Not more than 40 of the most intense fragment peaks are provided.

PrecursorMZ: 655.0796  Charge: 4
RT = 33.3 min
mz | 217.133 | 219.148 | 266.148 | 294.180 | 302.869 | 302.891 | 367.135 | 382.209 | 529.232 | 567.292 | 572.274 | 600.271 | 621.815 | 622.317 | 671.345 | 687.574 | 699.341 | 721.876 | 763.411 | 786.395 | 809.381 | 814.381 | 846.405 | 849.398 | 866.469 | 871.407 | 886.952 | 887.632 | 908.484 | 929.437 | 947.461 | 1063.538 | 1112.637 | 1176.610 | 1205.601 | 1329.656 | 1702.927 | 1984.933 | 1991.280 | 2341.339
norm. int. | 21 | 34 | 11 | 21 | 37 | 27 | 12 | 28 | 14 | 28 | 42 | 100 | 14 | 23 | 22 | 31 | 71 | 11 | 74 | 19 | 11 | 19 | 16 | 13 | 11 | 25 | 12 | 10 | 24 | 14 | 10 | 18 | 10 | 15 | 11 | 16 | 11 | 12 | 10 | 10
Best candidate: ERENAVFTVELSHDNIPVSWFK
Est. probability: 0.99
Modifications: none
Theoretical neutral mass: 2616.2973 Da
Precursor error: -3.0 ppm
Backbone bonds with an ion: 14 of 21
Protein match: Titin (Ttn, A2ASS6)
Residues: 13731-13752
Organism: Mus musculus
Matched peaks: 294.180: y2 | 367.135: int HDN | 382.209: y6^2 | 529.232: b4 | 567.292: y4 | 572.274: a5 | 600.271: b5 | 621.815: y10^2 | 671.345: a6 | 699.341: b6 | 721.876: y12^2 | 763.411: y6 | 786.395: y13^2 | 814.381: b14^2 | 846.405: b7 | 871.407: b15^2 | 929.437: b8-18 | 947.461: b8 | 1329.656: y11

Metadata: Biological source: Mus musculus. Recorded for this sample: genotype: wild type; treatment: anti-MCCA antibody pull-down. The enzyme used for digestion was trypsin. The peptide ions were fragmented by HCD; the mass spectrometer was Q Exactive.